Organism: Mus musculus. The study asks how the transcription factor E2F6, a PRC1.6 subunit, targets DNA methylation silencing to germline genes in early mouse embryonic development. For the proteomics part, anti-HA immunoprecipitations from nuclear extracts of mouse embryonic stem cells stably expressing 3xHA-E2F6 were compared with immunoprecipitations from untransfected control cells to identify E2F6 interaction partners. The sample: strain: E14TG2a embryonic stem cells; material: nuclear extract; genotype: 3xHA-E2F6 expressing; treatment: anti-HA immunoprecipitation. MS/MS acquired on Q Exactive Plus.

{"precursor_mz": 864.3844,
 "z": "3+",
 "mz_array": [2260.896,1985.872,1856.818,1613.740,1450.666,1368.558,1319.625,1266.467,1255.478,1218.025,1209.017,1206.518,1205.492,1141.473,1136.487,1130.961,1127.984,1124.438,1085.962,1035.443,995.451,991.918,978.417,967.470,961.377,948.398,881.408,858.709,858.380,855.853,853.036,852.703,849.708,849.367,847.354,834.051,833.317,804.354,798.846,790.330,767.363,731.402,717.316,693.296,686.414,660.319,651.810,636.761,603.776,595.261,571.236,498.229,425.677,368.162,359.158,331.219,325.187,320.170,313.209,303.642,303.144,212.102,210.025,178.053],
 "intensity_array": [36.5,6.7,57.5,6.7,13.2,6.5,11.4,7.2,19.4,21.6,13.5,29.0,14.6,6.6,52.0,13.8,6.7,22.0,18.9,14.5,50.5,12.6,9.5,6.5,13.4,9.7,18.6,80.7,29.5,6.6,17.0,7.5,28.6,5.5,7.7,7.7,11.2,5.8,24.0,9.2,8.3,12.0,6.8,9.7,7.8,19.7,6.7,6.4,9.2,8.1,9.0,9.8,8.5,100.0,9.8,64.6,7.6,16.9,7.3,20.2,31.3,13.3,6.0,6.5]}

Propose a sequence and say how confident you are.
YRTTSSANNPNLMYQDEC[Carbamidomethyl]DRR
Probability correct: 0.99

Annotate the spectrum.
  212.102 internal-NP
  303.144 b2-NH3
  303.642 y4++
  313.209 y2-H2O
  320.170 b2
  325.187 internal-PNL
  331.219 y2
  359.158 y5-H2O++
  368.162 y5++
  425.677 y6++
  498.229 b9++
  571.236 y8++
  595.261 b11-NH3++
  603.776 b11++
  636.761 y9++
  651.810 b12-NH3++
  660.319 b12++
  693.296 y10++
  717.316 y5-H2O
  767.363 b7
  790.330 y12-NH3++
  798.846 y12++
  833.317 y6-NH3
  847.354 y13-NH3++
  858.380 parent-H2O+++
  858.709 parent-NH3+++
  881.408 b8
  948.398 y15++
  961.377 y7-NH3
  991.918 y16++
  995.451 b9
  1035.443 y17++
  1085.962 y18++
  1124.438 y8-NH3
  1127.984 y19-NH3++
  1130.961 b19++
  1136.487 y19++
  1141.473 y8
  1209.017 b20++
  1255.478 y9-NH3
  1319.625 b12
  1368.558 y10-NH3
  1450.666 b13
  1613.740 b14
  1856.818 b16
  1985.872 b17
  2260.896 b19

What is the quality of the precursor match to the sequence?
The theoretical m/z is 864.3836, which gives an error of +1.0 ppm.

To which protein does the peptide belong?
Probable ATP-dependent RNA helicase DDX17 (Ddx17, Q501J6), residues 488 to 508.

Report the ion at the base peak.
The signal at m/z 368.162 is annotated y5++: the last 5 residues (ECDRR), charge 2+.